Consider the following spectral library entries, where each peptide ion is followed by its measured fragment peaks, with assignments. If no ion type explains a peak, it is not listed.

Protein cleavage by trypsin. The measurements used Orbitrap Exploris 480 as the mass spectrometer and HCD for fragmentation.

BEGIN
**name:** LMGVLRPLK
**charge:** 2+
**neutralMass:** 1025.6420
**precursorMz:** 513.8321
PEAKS
	104.053 [5%] (immonium M)
	129.103 [4%] (y1-H2O)
	130.087 [2%] (y1-NH3)
	147.114 [5%] (y1)
	189.071 [1%] (internal MG)
	217.138 [46%] (a2)
	245.133 [9%] (b2)
	288.140 [2%] (internal MGV)
	302.155 [8%] (b3)
	357.253 [4%] (y3)
	373.229 [4%] (a4)
	391.768 [7%] (y7++)
	401.226 [2%] (b4)
	426.286 [4%] (internal GVLR)
	457.289 [20%] (y8++)
	626.438 [20%] (y5)
	670.411 [3%] (b6)
	725.506 [6%] (y6)
	767.466 [1%] (b7)
	782.528 [100%] (y7)
	852.554 [2%] (a8)
	880.551 [3%] (b8)
	913.572 [28%] (y8)
END
Est. probability: 99%

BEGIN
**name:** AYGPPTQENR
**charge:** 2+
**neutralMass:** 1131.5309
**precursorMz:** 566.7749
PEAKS
	127.087 [39%] (internal GP-CO)
	136.077 [35%] (immonium Y)
	155.082 [31%] (internal GP)
	175.120 [24%] (y1)
	207.114 [52%] (a2)
	235.111 [11%] (b2)
	289.164 [14%] (y2)
	292.134 [10%] (b3)
	372.690 [15%] (y6++)
	412.710 [5%] (y7-NH3++)
	421.213 [86%] (y7++)
	440.728 [5%] (y8-H2O++)
	449.731 [17%] (y8++)
	546.268 [6%] (y4)
	647.319 [19%] (y5)
	744.369 [100%] (y6)
	841.433 [20%] (y7)
	898.445 [65%] (y8)
END
Est. probability: 99%

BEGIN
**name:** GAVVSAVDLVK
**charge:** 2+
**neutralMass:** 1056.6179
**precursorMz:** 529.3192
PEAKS
	101.072 [5%] (a2)
	129.066 [7%] (b2)
	129.103 [5%] (y1-H2O)
	130.087 [3%] (y1-NH3)
	143.119 [2%] (internal AV-CO)
	147.114 [7%] (y1)
	159.078 [2%] (internal SA)
	159.115 [1%] (internal VS-CO)
	169.099 [1%] (internal VS-H2O)
	171.114 [2%] (internal AV)
	171.150 [17%] (internal VV-CO)
	187.109 [3%] (internal VS)
	199.145 [7%] (internal VV)
	200.143 [3%] (a3)
	228.136 [59%] (b3)
	240.135 [2%] (internal VSA-H2O)
	246.184 [6%] (y2)
	258.146 [2%] (internal VSA)
	286.143 [2%] (internal AVD)
	299.210 [4%] (a4)
	327.205 [4%] (b4)
	357.218 [2%] (y7-H2O++)
	359.267 [6%] (y3)
	373.174 [10%] (internal SAVD)
	399.228 [4%] (internal AVDL)
	406.750 [2%] (y8-H2O++)
	415.757 [1%] (y8++)
	456.280 [2%] (y4-H2O)
	474.296 [8%] (y4)
	485.269 [1%] (b6)
	573.363 [9%] (y5)
	644.397 [21%] (y6)
	713.425 [2%] (y7-H2O)
	731.434 [100%] (y7)
	812.493 [3%] (y8-H2O)
	830.503 [58%] (y8)
	929.566 [6%] (y9)
END
Est. probability: 99%

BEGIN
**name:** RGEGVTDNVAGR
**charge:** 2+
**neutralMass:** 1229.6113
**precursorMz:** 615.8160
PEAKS
	157.109 [6%] (y1-H2O)
	175.120 [18%] (y1)
	215.115 [6%] (y2-NH3)
	232.142 [7%] (y2)
	286.155 [10%] (y3-NH3)
	343.173 [5%] (b3)
	464.731 [5%] (b9++)
	499.266 [7%] (b5)
	516.292 [50%] (y5)
	606.814 [23%] (prec-H2O++)
	607.304 [100%] (prec-NH3++)
	715.338 [53%] (b7)
	732.370 [7%] (y7)
	829.386 [21%] (b8)
	888.459 [15%] (y9)
	900.462 [8%] (a9)
	928.447 [12%] (b9)
	999.490 [16%] (b10)
	1056.505 [12%] (b11)
	1074.522 [19%] (y11)
END
Est. probability: 99%